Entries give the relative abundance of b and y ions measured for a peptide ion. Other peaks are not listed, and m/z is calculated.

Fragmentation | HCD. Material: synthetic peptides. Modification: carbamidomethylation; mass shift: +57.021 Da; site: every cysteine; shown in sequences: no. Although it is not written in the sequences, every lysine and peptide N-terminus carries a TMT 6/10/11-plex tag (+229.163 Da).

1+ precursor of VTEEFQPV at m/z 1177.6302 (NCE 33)
118.086(1) (y1),
215.139(7) (y2),
329.239(30) (b1),
430.286(18) (b2),
559.329(31) (b3),
688.371(85) (b4),
835.440(74) (b5),
963.498(100) (b6),
1060.551(3) (b7)

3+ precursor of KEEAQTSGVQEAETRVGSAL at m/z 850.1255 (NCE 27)
423.260(25) (b3++),
522.808(50) (b5++),
573.332(50) (b6++),
616.848(50) (b7++),
645.359(75) (b8++),
694.893(100) (b9++),
703.410(50) (y7),
758.922(75) (b10++),
823.443(75) (b11++),
858.962(25) (b12++),
903.489(25) (y9),
923.483(25) (b13++),
1032.532(25) (y10),
1160.591(25) (y11)

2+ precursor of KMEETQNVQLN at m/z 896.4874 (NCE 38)
133.061(9) (y1),
246.145(3) (y2),
539.304(14) (b5++),
587.428(9) (b1),
603.334(46) (b6++),
660.355(100) (b7++),
709.889(27) (b8++),
773.919(7) (b9++),
847.511(4) (b3),
976.554(7) (b4),
1077.601(5) (b5),
1205.660(5) (b6),
1319.703(9) (b7),
1418.771(1) (b8)

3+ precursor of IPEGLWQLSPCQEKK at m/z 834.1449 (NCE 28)
343.254(100) (b1),
367.270(10) (y2++),
376.276(9) (y1),
431.792(2) (y3++),
495.821(2) (y4++),
569.350(6) (b3),
575.836(1) (y5++),
624.363(37) (y6++),
626.371(3) (b4),
667.879(20) (y7++),
724.421(7) (y8++),
733.534(3) (y2),
739.455(19) (b5),
788.450(9) (y9++),
862.576(2) (y3),
881.490(9) (y10++),
925.534(6) (b6),
966.542(7) (y12++),
990.635(1) (y4),
1031.064(2) (y13++),
1053.593(5) (b7),
1063.079(2) (b14++),
1079.590(66) (y14++),
1150.665(2) (y5),
1166.677(2) (b8),
1247.718(13) (y6),
1253.709(4) (b9),
1334.750(4) (y7),
1447.834(2) (y8)

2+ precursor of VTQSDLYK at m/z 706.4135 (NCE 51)
329.239(100) (b1),
376.276(47) (y1),
384.229(4) (y4++),
430.286(38) (b2),
539.339(22) (y2),
558.345(16) (b3),
645.377(8) (b4),
652.423(10) (y3),
760.404(41) (b5),
767.450(2) (y4),
854.482(2) (y5),
873.488(1) (b6)

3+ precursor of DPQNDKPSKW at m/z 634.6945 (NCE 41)
345.197(100) (b1),
442.250(3) (b2),
552.352(38) (y5++),
562.355(6) (y2),
570.308(6) (b3),
578.822(7) (b6++),
609.866(3) (y6++),
627.348(1) (b7++),
649.387(6) (y3),
666.887(3) (y7++),
670.864(1) (b8++),
684.351(4) (b4),
730.917(2) (y8++),
746.440(32) (y4),
779.443(24) (y9++),
799.378(25) (b5),
1103.698(2) (y5)

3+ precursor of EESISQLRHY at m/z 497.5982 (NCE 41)
182.081(46) (y1),
319.140(16) (y2),
359.213(25) (b1),
475.241(6) (y3),
488.255(72) (b2),
575.287(100) (b3),
586.827(4) (b8++),
588.325(18) (y4),
688.371(13) (b4),
716.384(12) (y5),
775.404(8) (b5),
803.416(42) (y6),
903.462(7) (b6)

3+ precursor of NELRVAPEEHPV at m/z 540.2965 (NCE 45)
215.139(100) (y2),
344.213(10) (b1),
371.724(14) (b4++),
421.258(5) (b5++),
456.777(11) (b6++),
473.256(23) (b2),
505.303(5) (b7++),
569.825(42) (b8++),
586.340(7) (b3),
634.346(23) (b9++),
702.875(2) (b10++),
742.441(3) (b4),
841.509(1) (b5),
912.546(2) (b6),
1138.642(8) (b8),
1267.684(4) (b9)